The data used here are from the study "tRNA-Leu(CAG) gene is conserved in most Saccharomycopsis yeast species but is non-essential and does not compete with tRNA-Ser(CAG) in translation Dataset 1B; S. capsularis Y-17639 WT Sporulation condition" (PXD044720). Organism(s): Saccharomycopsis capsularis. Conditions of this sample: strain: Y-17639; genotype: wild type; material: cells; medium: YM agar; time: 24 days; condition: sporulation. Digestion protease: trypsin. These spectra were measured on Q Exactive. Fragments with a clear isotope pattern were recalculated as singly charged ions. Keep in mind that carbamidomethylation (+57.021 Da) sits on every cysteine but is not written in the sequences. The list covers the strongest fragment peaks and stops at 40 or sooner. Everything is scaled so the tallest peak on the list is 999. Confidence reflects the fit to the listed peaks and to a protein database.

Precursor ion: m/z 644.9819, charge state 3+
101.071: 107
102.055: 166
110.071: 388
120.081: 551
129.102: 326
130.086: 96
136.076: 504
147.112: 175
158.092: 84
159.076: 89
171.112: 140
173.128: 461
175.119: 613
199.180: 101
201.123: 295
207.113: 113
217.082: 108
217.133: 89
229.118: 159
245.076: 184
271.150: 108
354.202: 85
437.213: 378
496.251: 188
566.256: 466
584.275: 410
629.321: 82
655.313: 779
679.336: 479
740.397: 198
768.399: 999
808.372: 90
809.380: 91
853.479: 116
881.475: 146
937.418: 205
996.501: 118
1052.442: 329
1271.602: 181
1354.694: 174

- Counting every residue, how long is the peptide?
  Residue count: 16.

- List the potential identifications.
    NRPTDALLDEELEFDR	99%

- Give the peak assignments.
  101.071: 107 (unassigned)
102.055: 166 (imm E)
110.071: 388 (unassigned)
120.081: 551 (imm F)
129.102: 326 (unassigned)
130.086: 96 (unassigned)
136.076: 504 (unassigned)
147.112: 175 (unassigned)
158.092: 84 (y_1-NH3)
159.076: 89 (unassigned)
171.112: 140 (unassigned)
173.128: 461 (unassigned)
175.119: 613 (y_1)
199.180: 101 (unassigned)
201.123: 295 (int(LD-CO))
207.113: 113 (unassigned)
217.082: 108 (int(TD))
217.133: 89 (unassigned)
229.118: 159 (int(LD))
245.076: 184 (int(DE))
271.150: 108 (b_2)
354.202: 85 (unassigned)
437.213: 378 (y_3)
496.251: 188 (unassigned)
566.256: 466 (y_4)
584.275: 410 (b_5)
629.321: 82 (unassigned)
655.313: 779 (b_6)
679.336: 479 (y_5)
740.397: 198 (a_7)
768.399: 999 (b_7)
808.372: 90 (y_6)
809.380: 91 (y_6 isotope)
853.479: 116 (a_8)
881.475: 146 (b_8)
937.418: 205 (y_7)
996.501: 118 (b_9)
1052.442: 329 (y_8)
1271.602: 181 (unassigned)
1354.694: 174 (unassigned)

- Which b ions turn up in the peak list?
  b2, b5, b6, b7, b8 and b9.